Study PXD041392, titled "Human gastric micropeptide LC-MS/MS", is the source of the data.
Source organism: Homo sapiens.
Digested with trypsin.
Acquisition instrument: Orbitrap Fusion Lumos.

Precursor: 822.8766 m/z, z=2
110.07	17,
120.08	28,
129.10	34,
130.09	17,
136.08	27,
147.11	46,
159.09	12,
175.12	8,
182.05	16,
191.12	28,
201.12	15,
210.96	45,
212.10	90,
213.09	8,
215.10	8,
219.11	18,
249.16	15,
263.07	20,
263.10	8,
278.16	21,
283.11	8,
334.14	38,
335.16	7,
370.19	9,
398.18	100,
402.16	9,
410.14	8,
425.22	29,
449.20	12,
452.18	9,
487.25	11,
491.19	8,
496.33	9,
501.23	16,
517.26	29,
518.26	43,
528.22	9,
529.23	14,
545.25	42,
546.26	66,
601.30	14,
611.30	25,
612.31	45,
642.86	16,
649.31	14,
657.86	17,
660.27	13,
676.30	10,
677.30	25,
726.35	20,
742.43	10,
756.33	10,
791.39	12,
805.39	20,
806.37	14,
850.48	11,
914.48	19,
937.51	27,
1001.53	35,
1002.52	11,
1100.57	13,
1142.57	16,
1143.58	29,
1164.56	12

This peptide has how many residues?
A total of 14 residues.

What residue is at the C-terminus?
K = lysine.

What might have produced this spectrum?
{"AFDM(ox)YSGDVM(ox)HLVK": "secure, 99%"}

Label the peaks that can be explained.
internal M(ox)HL at 398.18, y1 at 147.11, b3 at 334.14, y1-H2O at 129.10, a2 at 191.12, immonium F at 120.08, immonium Y at 136.08, y9-CH4SO at 937.51, y8 at 914.48, b2 at 219.11, immonium H at 110.07, y1-NH3 at 130.09, y10 at 1164.56, y8-CH4SO at 850.48, y6 at 742.43, y4 at 496.33, internal FDM(ox) at 410.14

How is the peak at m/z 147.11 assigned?
The m/z 147.11 peak is y1, meaning the last residue (K), charge 1+.

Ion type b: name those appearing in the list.
b2 and b3.